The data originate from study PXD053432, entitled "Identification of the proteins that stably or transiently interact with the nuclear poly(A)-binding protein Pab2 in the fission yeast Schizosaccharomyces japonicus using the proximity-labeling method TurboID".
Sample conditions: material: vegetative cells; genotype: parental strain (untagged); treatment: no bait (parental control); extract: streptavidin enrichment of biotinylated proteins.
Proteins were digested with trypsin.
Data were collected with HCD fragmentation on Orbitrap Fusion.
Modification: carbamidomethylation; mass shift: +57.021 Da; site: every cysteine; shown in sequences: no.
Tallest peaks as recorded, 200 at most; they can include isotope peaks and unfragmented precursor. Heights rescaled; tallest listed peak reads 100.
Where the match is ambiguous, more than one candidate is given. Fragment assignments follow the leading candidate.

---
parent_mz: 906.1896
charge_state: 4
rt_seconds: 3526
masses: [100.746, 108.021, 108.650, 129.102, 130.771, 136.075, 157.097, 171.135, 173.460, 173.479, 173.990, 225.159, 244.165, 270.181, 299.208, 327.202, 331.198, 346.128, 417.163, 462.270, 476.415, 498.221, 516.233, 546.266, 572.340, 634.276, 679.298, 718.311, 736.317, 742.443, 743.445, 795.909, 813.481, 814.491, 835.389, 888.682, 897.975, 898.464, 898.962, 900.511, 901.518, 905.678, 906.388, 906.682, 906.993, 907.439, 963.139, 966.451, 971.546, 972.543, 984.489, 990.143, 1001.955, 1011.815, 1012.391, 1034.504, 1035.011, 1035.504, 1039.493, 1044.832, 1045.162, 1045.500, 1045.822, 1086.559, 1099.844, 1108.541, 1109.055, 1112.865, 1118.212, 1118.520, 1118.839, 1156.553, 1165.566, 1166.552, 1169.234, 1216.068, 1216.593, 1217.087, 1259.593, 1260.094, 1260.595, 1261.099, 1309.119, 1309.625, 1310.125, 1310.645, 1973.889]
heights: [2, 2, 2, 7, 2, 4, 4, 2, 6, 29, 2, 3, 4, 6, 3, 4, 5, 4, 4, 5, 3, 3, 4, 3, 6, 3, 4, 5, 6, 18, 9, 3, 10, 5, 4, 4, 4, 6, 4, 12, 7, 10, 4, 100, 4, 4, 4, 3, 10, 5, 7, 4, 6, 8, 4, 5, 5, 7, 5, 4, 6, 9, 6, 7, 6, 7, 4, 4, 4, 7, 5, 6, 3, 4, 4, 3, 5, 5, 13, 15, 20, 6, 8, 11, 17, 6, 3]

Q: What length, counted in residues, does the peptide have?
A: Its length is 35 residues.

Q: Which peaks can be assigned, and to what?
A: 129.102 -> a2+ | 136.075 -> imm Y | 157.097 -> b2+ | 244.165 -> y2+ | 270.181 -> b3+ | 299.208 -> a4+ | 327.202 -> b4+ | 331.198 -> y3+ | 417.163 -> int. TEDA | 572.340 -> y5+ | 742.443 -> y7+ | 743.445 -> y7+ iso1 | 813.481 -> y8+ | 814.491 -> y8+ iso1 | 835.389 -> b8+ | 897.975 -> y17++ | 900.511 -> y9+ | 901.518 -> y9+ iso1 | 971.546 -> y10+ | 972.543 -> y10+ iso1 | 1034.504 -> y20++ | 1035.011 -> y20++ iso1 | 1035.504 -> y20++ iso2 | 1044.832 -> y30+++ | 1045.162 -> y30+++ iso1 | 1045.500 -> y30+++ iso2 | 1086.559 -> y11+ | 1156.553 -> y22-H2O++ | 1165.566 -> y22++ | 1216.068 -> y23++ | 1259.593 -> y24++ | 1260.094 -> y24++ iso1 | 1260.595 -> y24++ iso2 | 1261.099 -> y24++ iso3 | 1309.119 -> y25++ | 1309.625 -> y25++ iso1 | 1310.125 -> y25++ iso2

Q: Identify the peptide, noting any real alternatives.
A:
* GVLGYTEDAVVSTDFTGDHHSSIFDASAGIQLSPK: 99%

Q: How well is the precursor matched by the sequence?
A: Error +0.6 ppm vs. calculated m/z 906.1890.

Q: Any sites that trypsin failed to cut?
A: The peptide contains none.

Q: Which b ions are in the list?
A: b2, b3, b4 and b8.

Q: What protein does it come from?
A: Glyceraldehyde-3-phosphate dehydrogenase (SJAG_06621, T0S2Y8), residues 272 to 306 (not unique: other genes encoding it, 2).